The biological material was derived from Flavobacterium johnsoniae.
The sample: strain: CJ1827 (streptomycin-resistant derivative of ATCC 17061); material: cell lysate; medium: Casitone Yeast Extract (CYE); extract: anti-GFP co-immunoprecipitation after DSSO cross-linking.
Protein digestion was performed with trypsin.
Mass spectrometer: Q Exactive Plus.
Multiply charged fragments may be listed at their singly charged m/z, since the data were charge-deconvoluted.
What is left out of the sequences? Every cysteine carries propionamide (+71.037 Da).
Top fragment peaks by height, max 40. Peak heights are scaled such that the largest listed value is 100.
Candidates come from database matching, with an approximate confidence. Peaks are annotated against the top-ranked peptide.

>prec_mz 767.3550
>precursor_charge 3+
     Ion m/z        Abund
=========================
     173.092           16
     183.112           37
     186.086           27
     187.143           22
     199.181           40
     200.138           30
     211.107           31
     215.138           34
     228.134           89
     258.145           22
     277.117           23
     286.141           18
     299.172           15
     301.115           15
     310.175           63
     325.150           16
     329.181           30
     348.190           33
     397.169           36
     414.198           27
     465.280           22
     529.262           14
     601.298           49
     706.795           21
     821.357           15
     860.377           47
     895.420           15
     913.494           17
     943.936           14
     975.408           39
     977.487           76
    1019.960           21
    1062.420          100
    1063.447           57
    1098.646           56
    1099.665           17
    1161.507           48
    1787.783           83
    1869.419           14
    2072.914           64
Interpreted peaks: 310.18 [y2+ +YK]; 601.30 [y4+ +YQ]; 860.38 [y7+ +GSD]; 975.41 [y8+ +N(deam)]; 1161.51 [y10+ +VS]; 1787.78 [y15+]; 943.94 [y16++ +V]; 2072.91 [y18+ +AD]; 228.13 [b2+ +IN]; 299.17 [b3+ +A]; 414.20 [b4+ +D]; 211.11 [b2-NH3+]; 397.17 [b4-NH3+]; 200.14 [a2+]; 186.09 [int. NA]; 286.14 [int. ADV]; 301.12 [int. NAD]
Top hit: INADVFIDNHVSN(deam)GSDYQYK
Confidence: 99%
Molecular formula: C101H146N26O36
Calculated mass: 2299.0393 Da
Intensity explained: 49%
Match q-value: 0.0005